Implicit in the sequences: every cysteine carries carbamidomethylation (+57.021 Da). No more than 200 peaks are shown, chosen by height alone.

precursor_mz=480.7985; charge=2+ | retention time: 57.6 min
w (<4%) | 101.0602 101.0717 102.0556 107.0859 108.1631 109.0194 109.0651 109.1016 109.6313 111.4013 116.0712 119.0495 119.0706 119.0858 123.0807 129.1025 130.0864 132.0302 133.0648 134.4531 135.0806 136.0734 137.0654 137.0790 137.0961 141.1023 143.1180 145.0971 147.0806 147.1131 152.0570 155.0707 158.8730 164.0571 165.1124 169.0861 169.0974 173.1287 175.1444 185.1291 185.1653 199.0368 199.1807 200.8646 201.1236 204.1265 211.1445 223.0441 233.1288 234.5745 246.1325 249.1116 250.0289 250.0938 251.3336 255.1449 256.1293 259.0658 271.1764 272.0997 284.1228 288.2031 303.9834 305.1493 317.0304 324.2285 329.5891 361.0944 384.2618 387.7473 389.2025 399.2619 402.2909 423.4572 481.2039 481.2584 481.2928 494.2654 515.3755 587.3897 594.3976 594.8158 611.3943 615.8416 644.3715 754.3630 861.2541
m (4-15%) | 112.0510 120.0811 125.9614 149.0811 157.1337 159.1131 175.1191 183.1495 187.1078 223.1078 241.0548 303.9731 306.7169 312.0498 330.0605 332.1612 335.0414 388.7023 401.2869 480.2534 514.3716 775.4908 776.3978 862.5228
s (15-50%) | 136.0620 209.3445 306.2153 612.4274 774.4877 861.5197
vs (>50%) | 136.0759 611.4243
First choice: VSYPLLIR - confident, 99%
Error: +2.1 ppm
Backbone bonds with an ion: 7 of 7
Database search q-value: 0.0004
Explained peaks:
* 136.0759 = immonium Y
* 137.0790 = immonium Y 13C
* 159.1131 = a2
* 169.0974 = b2-H2O
* 175.1191 = y1
* 183.1495 = PL-CO internal
* 187.1078 = b2
* 211.1445 = PL internal
* 271.1764 = y2-NH3
* 288.2031 = y2
* 306.2153 = y5 2+
* 306.7169 = y5 2+ 13C
* 324.2285 = PLL internal
* 332.1612 = b3-H2O
* 384.2618 = y3-NH3
* 387.7473 = y6 2+
* 401.2869 = y3
* 402.2909 = y3 13C
* 514.3716 = y4
* 515.3755 = y4 13C
* 594.3976 = y5-NH3
* 611.4243 = y5
* 612.4274 = y5 13C
* 774.4877 = y6
* 775.4908 = y6 13C
* 861.5197 = y7
* 862.5228 = y7 13C

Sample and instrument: The origin of the sample is Mus musculus. Recorded for this sample: material: brain hemisphere dissociated cells; genotype: wild type (R6/2 littermate); treatment: not cross-linked; extract: oligo(dT) pull-down of RNA-bound peptides; method: Q Exactive HF, C18 nanoLC, DDA. Proteins were cut into peptides with trypsin. Ions fragmented via HCD.